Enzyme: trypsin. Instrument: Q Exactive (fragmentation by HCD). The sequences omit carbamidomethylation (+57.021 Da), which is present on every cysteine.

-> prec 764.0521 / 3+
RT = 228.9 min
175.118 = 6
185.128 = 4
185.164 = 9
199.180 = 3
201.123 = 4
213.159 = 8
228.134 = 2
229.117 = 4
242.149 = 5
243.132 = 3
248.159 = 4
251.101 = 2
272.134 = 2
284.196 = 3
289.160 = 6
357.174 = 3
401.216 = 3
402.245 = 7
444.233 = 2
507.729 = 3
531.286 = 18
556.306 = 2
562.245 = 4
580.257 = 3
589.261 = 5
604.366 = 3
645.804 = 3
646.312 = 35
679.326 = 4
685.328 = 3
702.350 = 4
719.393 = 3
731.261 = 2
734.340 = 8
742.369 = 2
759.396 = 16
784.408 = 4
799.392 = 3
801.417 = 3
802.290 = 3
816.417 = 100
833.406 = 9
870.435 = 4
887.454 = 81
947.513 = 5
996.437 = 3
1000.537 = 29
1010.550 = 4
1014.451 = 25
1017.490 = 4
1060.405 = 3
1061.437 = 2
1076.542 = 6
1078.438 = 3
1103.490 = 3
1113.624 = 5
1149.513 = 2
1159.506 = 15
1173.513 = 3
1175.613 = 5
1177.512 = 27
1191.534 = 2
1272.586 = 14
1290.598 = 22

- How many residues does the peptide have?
  22 residues long.

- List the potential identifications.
  LVAGGTGPMDDYLIAGLDEINR
ID confidence: confident

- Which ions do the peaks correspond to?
  816.417 = y7, 887.454 = y8, 646.312 = y5, 1000.537 = y9, 1177.512 = b12, 1014.451 = b11, 1290.598 = b13, 531.286 = y4, 759.396 = y6, 1159.506 = b12-H2O, 1272.586 = b13-H2O, 185.164 = a2, 213.159 = b2, 402.245 = y3, 175.118 = y1, 289.160 = y2, 242.149 = internal IAG, 1113.624 = y10, 870.435 = y8-NH3, 185.128 = internal IA, 229.117 = internal LD, 201.123 = internal LD-CO, 284.196 = b3, 243.132 = internal EI, 799.392 = y7-NH3, 357.174 = internal EIN, 996.437 = b11-H2O, 228.134 = internal IN, 444.233 = y8++, 742.369 = y6-NH3, 272.134 = y2-NH3, 556.306 = b7, 1149.513 = a12

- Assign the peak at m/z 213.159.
  Peak m/z 213.159 -> b2: the first 2 residues (LV), charge 1+.